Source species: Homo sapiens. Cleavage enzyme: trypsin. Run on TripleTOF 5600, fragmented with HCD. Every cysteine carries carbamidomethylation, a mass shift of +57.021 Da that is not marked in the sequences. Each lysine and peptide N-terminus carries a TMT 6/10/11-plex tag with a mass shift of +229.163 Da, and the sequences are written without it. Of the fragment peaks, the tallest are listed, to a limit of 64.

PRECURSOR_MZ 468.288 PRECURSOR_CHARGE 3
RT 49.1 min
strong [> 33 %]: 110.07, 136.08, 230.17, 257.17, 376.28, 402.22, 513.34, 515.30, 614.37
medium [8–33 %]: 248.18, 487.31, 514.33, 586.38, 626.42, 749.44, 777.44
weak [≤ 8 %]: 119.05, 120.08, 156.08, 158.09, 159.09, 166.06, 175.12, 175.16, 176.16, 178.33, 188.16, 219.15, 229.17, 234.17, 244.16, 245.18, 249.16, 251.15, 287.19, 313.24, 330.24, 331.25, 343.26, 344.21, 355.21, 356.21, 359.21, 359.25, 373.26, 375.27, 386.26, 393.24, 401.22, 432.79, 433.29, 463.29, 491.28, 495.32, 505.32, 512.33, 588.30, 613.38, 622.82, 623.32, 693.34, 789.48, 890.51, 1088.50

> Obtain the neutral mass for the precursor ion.
Applying (m/z − 1.00728) × 3 yields 1401.842 Da.

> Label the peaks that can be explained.
y1 = 376.28, y2 = 513.34, y2²⁺ = 257.17, y3 = 626.42, y4 = 789.48, b1 = 287.19, b2 = 402.22, b3 = 515.30, b4 = 614.37, b5 = 777.44, y1-NH3 = 359.25, y2-H2O = 495.32, a3 = 487.31, a4 = 586.38, a5 = 749.44, internal IH = 251.15, imm(H) = 110.07, imm(Y) = 136.08, tag ion = 230.17

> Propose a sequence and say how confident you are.
GDIVYIHK (near certain)

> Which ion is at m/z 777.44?
For m/z 777.44, the assignment is b5: the first 5 residues (GDIVY), charge 1+.

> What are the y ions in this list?
y1, y2, y3 and y4.

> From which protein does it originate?
Vinexin (SORBS3, O60504), residues 404 to 411.

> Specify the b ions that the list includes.
b1, b2, b3, b4 and b5.